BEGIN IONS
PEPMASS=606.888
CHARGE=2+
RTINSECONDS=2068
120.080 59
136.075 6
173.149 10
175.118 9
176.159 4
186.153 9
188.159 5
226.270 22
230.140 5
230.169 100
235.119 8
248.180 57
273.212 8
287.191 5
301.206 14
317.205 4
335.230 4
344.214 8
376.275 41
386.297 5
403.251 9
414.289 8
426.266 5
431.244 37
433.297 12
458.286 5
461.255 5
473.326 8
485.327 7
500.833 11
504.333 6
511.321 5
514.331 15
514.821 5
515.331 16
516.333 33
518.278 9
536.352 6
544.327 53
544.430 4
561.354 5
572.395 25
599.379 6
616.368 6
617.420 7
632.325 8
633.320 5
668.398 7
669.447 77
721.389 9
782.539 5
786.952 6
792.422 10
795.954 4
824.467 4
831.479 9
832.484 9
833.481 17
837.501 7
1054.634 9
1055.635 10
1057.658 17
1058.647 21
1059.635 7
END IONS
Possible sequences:
- [TMT6plex]-GGSLPPVK[TMT6plex] 0.99
Chemical formula: C50[13C]8H99N11[15N]2O14 | Monoisotopic mass: 1211.7644 Da | Explained intensity: 43% | Bond coverage: 6 of 7 | Taxon: Homo sapiens
Identified fragments: 230.17 (cleaved tag) | 287.19 (b1) | 335.23 (y4++) | 344.21 (b2) | 376.28 (y1) | 403.25 (a3) | 431.24 (b3) | 516.33 (a4) | 544.33 (b4) | 572.40 (y3) | 669.45 (y4) | 782.54 (y5) | 837.50 (b7)

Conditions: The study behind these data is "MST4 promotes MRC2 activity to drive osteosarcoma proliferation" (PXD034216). The biological source of the sample is Homo sapiens. Experimental condition: strain: SaOS-2; material: osteosarcoma cells; tmt mix: MST4 overexpression and empty vector control, three replicates each. The protease here was trypsin. The fragmentation method was HCD, and the measurements were made on Orbitrap Fusion.